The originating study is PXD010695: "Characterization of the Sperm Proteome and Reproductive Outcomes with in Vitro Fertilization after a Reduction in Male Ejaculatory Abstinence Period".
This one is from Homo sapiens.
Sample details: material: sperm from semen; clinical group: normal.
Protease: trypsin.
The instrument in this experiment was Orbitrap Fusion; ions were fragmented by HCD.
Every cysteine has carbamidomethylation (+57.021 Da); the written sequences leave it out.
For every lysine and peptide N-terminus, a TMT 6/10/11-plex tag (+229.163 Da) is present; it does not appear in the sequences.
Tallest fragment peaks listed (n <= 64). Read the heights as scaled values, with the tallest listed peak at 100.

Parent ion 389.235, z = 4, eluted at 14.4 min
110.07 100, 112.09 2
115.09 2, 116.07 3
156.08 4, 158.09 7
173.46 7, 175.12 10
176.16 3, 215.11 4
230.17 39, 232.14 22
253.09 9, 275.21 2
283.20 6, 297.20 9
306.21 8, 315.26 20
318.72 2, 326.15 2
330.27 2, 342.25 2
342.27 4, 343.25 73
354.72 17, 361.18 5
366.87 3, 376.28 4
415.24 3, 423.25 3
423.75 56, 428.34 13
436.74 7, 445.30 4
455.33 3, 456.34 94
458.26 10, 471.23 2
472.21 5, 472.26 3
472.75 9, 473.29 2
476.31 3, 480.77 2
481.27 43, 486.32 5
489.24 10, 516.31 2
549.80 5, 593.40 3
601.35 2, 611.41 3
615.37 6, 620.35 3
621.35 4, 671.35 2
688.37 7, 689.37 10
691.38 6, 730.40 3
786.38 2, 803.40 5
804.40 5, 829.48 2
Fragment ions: none made
Top hit: unidentified
Neutral mass: 1552.911 Da